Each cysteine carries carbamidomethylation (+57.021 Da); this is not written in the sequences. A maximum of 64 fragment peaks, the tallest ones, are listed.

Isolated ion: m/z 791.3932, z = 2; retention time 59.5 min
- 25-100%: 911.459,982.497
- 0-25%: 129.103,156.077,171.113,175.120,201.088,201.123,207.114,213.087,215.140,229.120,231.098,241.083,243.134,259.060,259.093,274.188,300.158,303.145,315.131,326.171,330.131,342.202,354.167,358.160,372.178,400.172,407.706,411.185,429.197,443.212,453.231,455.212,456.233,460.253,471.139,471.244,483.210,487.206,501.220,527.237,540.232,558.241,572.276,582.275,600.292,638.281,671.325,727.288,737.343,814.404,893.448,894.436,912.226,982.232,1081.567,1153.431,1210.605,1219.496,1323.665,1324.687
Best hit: EEIEVAPPQEGEVR, probability 99%
Formula: C67H108N18O26 | Calculated monoisotopic mass: 1580.7682 Da | Error: +2.3 ppm | Share of listed intensity explained: 84% | Bond coverage: 9 of 13 | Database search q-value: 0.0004 | From protein: Alcohol dehydrogenase 8b isoform X1 (adh8b, A0AC58H0Q9) | Location: 25-38 | Species: Danio rerio | Neutral mass: 1580.772 Da | Termini: one end was not made by the enzyme
Annotated peaks: int VA at 171.11, y1 at 175.12, int EV-CO at 201.12, int EI-CO at 215.14, int EV at 229.12, a2 at 231.10, b2-H2O at 241.08, int EI at 243.13, b2 at 259.09, y2 at 274.19, int EVA at 300.16, int QEG at 315.13, int IEV at 342.20, b3-H2O at 354.17, b3 at 372.18, y7++ at 407.71, y8++ at 456.23, y4 at 460.25, int EIEV at 471.24, b4-H2O at 483.21, b4 at 501.22, b5-H2O at 582.28, b5 at 600.29, int PPQEGE at 638.28, b6 at 671.33, y7 at 814.40, y8-H2O at 893.45, y8-NH3 at 894.44, y8 at 911.46, y9 at 982.50, y10 at 1081.57, y11 at 1210.61

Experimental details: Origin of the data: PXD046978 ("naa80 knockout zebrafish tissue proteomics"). The sample derives from Danio rerio. Sample conditions: material: gut; genotype: wild type. Proteins were subjected to digestion with trypsin. For these measurements the instrument was Orbitrap Exploris 480 and fragmentation was done by HCD.